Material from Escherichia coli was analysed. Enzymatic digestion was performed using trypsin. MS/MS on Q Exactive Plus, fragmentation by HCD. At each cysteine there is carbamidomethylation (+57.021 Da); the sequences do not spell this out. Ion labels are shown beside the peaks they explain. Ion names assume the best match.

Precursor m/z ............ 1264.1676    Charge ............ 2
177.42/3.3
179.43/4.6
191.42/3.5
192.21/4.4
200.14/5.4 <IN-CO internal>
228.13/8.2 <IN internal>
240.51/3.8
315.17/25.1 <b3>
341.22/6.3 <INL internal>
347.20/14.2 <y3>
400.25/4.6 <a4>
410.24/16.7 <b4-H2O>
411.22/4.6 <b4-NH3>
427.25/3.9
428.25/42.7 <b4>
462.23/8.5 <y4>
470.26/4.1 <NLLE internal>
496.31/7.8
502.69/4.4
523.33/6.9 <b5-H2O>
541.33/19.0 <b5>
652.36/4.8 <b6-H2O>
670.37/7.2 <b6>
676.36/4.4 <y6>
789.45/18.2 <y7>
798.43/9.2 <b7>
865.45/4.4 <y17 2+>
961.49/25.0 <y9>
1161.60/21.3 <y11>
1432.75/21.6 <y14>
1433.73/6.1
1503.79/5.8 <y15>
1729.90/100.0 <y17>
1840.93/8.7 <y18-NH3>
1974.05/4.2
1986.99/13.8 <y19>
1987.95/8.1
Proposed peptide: SINLLEQPEAGTITVGDITIDTAR
ID confidence: 99%
Not ruled out: none close
Mods: none | Molecular formula: C108H183N29O40 | Theoretical neutral mass: 2526.3177 Da | Error: +1.2 ppm | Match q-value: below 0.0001 | Protein match: L-cystine transport system ATP-binding protein TcyN (tcyN, P37774) | Residues: 48-71 | Protein's organism: Escherichia coli | Precursor neutral mass: 2526.321 Da | Residues whose order the peaks leave open: S1-N3, P8-E9, G11-I13, T14-V15, G16-D17, T19-I20, T22-R24